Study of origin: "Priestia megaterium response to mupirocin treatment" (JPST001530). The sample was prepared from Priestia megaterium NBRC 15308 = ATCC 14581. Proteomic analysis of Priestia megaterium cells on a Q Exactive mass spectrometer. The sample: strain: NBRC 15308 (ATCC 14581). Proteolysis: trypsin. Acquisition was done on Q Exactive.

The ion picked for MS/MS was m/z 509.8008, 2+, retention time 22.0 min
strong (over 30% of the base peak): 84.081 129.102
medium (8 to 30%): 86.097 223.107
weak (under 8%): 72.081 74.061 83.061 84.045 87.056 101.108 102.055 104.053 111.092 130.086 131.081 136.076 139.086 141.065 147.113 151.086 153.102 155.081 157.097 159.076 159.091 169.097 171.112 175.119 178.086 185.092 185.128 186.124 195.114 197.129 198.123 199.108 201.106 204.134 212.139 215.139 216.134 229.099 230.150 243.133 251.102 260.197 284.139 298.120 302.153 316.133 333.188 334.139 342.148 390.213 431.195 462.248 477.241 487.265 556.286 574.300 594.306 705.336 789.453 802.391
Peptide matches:
- TKEMVAVLK [90%]
Modifications: none
Calculated monoisotopic mass: 1017.5893 Da
Mass error: -2.2 ppm
Bond coverage: 3 of 8
Measured neutral mass: 1017.587 Da
Residues whose order the peaks leave open: T1-K2, E3-V7
Peak labels:
mz,ion
147.113,y1 +K
260.197,y2 +L
789.453,y7
230.150,b2 +TK
129.102,y1-H2O
130.086,y1-NH3
212.139,b2-H2O
74.061,a1
72.081,imm V
84.045,imm E-H2O
84.081,imm K-NH3
86.097,imm L/I
101.108,imm K
102.055,imm E
104.053,imm M